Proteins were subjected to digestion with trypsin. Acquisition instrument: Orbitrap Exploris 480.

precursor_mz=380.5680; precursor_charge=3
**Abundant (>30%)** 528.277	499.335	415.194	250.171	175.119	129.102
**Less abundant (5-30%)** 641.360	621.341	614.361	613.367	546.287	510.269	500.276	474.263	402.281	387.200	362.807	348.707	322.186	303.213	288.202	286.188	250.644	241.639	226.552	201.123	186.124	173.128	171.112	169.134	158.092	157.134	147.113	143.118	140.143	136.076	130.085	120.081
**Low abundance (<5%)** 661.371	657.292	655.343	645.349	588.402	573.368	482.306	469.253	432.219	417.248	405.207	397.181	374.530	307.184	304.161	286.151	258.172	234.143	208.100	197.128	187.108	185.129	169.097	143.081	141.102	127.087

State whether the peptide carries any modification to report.
No modifications to list.

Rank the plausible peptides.
EREILPVKR
Confidence: 0.99
Other possibilities: none

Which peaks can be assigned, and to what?
m/z 499.335: y4
m/z 528.277: b4
m/z 175.119: y1
m/z 415.194: b3
m/z 250.171: y4++
m/z 402.281: y3
m/z 641.360: b5
m/z 303.213: y2
m/z 613.367: a5
m/z 169.134: int(PV-CO)
m/z 387.200: a3
m/z 286.188: y2-NH3
m/z 510.269: b4-H2O
m/z 158.092: y1-NH3
m/z 286.151: b2
m/z 208.100: b3++
m/z 482.306: y4-NH3
m/z 397.181: b3-H2O
m/z 197.128: int(PV)

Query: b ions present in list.
b2, b3, b4 and b5.